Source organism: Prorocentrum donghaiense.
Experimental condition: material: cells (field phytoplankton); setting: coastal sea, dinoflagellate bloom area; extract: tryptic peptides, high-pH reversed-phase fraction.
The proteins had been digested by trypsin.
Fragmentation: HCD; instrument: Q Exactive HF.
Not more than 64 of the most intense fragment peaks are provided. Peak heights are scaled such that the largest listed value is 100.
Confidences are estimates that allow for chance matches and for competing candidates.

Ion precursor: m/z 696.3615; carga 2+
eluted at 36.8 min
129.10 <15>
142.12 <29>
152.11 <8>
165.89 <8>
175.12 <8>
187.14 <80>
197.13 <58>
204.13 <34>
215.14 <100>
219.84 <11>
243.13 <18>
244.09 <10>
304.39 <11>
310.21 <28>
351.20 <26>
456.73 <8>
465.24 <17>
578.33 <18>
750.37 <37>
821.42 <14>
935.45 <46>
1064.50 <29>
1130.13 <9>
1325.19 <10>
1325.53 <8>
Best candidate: LTLENAGDLNFGK
How sure: firm, 99%
Mods: none
Formula: C61H98N16O21
Calculated mass: 1390.7092 Da
Cleavages seen: 9 of 12
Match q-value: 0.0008
Observed mass: 1390.708 Da
Order taken from the database: L1-T2, G7-D8, G12-K13
Interpreted peaks:
129.10 <15> "y1-H2O"
142.12 <29> "?"
152.11 <8> "?"
165.89 <8> "?"
175.12 <8> "?"
187.14 <80> "a2"
197.13 <58> "b2-H2O"
204.13 <34> "y2"
215.14 <100> "b2"
219.84 <11> "?"
243.13 <18> "internal LE"
244.09 <10> "internal EN"
304.39 <11> "?"
310.21 <28> "b3-H2O"
351.20 <26> "y3"
456.73 <8> "?"
465.24 <17> "y4"
578.33 <18> "y5"
750.37 <37> "y7"
821.42 <14> "y8"
935.45 <46> "y9"
1064.50 <29> "y10"
1130.13 <9> "?"
1325.19 <10> "?"
1325.53 <8> "?"